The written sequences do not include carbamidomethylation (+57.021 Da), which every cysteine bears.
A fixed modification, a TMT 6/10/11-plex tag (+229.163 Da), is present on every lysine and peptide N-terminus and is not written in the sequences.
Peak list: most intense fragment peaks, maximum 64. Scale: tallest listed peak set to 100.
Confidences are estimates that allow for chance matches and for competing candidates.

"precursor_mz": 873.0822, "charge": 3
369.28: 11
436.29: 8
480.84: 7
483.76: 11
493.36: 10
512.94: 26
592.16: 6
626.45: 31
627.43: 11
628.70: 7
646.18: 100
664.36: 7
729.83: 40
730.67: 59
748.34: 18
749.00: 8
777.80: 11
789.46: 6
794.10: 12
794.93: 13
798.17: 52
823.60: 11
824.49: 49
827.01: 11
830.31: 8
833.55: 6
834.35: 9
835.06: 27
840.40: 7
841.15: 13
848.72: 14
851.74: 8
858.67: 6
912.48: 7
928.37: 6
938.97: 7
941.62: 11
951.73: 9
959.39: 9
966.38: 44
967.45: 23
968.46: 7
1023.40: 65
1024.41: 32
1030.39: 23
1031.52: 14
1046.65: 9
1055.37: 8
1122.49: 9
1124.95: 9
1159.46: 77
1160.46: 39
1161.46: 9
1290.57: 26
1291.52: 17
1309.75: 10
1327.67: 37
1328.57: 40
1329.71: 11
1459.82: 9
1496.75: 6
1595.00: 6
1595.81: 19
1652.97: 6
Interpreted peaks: 369.28 [y3], 483.76 [y9++], 628.70 [b10++], 646.18 [y13++], 729.83 [y15++], 748.34 [b13++], 749.00 [b14-H3PO4++], 777.80 [b15-H3PO4++], 798.17 [y7 or b14++], 830.31 [y17++], 840.40 [p-H3PO4+++], 938.97 [b18++], 959.39 [b7], 966.38 [y9], 967.45 [y9 13C], 1023.40 [y10], 1024.41 [y10 13C], 1030.39 [b8], 1031.52 [b8 13C], 1122.49 [y11], 1124.95 [b21++ or b22-H3PO4++], 1159.46 [b9], 1160.46 [b9 13C], 1290.57 [y13], 1291.52 [y13 13C], 1327.67 [b11], 1496.75 [b14-H3PO4]
Putative peptide: APES[+79.9663]PPAAEPAPAVGPAGDPCPPR 90%
Share of listed intensity explained: 58%
Species: Mus musculus

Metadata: The material is from Mus musculus. The sample: material: striatum; treatment: L-DOPA; extract: phosphopeptide enrichment (Fe-NTA). Enzyme used for proteolysis: trypsin. The fragmentation method was CID, and the measurements were made on Orbitrap Fusion. Fragment tolerance: 0.5 m/z.